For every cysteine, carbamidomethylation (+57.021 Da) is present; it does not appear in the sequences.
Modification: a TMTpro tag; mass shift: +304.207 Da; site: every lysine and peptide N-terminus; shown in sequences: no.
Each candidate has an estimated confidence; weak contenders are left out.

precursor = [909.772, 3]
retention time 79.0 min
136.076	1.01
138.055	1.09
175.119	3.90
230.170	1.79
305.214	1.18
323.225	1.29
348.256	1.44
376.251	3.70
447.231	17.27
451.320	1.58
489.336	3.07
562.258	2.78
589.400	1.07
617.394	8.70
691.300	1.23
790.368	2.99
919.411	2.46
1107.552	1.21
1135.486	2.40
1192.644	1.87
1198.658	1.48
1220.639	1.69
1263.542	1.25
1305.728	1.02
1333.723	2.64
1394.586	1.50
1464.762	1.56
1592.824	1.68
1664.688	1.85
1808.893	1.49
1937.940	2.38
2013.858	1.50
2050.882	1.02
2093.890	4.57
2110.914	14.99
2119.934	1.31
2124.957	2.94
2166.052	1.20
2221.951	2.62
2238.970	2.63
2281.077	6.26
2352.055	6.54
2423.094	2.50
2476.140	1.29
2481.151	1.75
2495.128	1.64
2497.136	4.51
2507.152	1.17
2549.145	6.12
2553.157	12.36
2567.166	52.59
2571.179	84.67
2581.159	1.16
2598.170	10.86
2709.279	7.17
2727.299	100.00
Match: no peptide assigned
Observed mass: 2726.294 Da

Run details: The sample analysed here came from Rattus norvegicus. The sample: material: hippocampus; time: young adult (8 weeks old at start); tmt mix: ethanol gavage and water gavage rats; fraction: 22. Digestion of the proteins employed trypsin. The instrument in this experiment was Q Exactive HF.